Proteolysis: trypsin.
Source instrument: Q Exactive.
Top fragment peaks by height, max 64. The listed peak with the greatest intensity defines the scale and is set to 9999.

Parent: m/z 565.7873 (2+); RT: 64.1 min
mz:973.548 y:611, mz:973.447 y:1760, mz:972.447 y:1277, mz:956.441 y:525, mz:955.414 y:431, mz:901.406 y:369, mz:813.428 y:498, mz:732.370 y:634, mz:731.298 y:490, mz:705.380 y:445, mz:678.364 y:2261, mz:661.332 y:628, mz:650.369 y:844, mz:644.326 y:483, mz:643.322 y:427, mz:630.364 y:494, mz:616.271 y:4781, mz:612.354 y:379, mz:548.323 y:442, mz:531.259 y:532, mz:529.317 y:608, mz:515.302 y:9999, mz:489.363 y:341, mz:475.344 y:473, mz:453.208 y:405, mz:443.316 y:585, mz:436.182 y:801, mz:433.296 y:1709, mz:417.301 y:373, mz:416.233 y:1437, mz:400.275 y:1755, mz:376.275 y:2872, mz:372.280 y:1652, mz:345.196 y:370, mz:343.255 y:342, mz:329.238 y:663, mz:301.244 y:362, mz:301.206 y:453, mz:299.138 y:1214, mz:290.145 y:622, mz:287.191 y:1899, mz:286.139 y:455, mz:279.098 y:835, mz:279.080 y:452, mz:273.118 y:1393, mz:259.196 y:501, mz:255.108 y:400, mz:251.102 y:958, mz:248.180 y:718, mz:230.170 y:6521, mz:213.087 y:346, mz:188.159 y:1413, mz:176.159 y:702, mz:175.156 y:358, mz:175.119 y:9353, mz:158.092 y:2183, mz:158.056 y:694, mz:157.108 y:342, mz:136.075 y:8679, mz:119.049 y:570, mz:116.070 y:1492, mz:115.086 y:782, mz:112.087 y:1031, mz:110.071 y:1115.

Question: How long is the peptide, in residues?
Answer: 7 residues long.

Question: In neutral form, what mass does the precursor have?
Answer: It is 1129.560 Da, since (m/z − 1.00728) × 2 gives that value.

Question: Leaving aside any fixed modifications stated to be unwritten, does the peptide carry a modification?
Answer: Yes, the peptide has a TMT 6/10/11-plex tag on the N-terminus.

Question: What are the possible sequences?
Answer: [+229.1629]-GIDYYDR
Confidence in the match: 0.99
Close rivals: none found

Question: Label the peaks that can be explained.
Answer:
ion	m/z
y1	175.119
y2	290.145
y3	453.208
y4	616.271
y5	731.298
b1	287.191
b2	400.275
b3	515.302
b4	678.364
y1-H2O	157.108
y1-NH3	158.092
y2-NH3	273.118
y3-NH3	436.182
a1	259.196
a2	372.280
a4	650.369
internal DY-CO	251.102
internal DY	279.098
imm. R-NH3	112.087
imm. Y	136.075
whole tag	230.170